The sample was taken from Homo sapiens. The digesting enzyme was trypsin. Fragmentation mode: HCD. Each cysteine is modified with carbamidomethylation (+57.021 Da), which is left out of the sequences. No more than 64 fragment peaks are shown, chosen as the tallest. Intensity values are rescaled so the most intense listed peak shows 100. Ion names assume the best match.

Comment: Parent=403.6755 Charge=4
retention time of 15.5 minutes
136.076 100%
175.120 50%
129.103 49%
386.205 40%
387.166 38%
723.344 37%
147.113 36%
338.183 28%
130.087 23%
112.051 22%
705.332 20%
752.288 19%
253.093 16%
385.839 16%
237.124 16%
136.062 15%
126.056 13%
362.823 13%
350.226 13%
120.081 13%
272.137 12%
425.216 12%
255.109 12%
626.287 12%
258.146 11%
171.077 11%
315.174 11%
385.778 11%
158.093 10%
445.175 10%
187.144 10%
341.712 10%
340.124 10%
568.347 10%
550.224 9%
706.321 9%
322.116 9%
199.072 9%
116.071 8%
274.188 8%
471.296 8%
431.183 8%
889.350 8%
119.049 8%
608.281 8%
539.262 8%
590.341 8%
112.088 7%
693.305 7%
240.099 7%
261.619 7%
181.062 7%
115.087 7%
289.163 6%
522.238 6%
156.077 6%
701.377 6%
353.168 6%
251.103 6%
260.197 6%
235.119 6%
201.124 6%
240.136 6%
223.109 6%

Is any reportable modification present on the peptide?
No, there is none to report.

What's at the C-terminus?
That is arginine (R).

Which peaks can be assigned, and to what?
112.088 [imm(R-NH3)], 136.076 [imm(Y)], 158.093 [y1-NH3], 175.120 [y1], 223.109 [YS-CO internal], 235.119 [HP internal], 251.103 [YS internal], 253.093 [DH internal], 255.109 [b2-NH3], 261.619 [y5-NH3++], 272.137 [b2], 322.116 [SDH-H2O internal], 338.183 [y2], 340.124 [SDH internal], 353.168 [y7-H2O++], 387.166 [b3], 425.216 [y3], 445.175 [b7++], 522.238 [y5-NH3], 539.262 [y5], 550.224 [b4], 608.281 [y6-H2O], 626.287 [y6], 705.332 [y7-H2O], 706.321 [y7-NH3], 723.344 [y7], 752.288 [b6], 889.350 [b7]

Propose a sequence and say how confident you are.
1. DRDYSDHPSGGSYR: 99%

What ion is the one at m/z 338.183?
m/z 338.183 corresponds to y2, i.e. the last 2 residues (YR), charge 1+.

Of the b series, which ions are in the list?
b2, b3, b4, b6 and b7.

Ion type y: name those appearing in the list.
y1, y2, y3, y5, y6 and y7.

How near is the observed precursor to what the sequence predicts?
m/z (calc) = 403.6750; error = +1.2 ppm.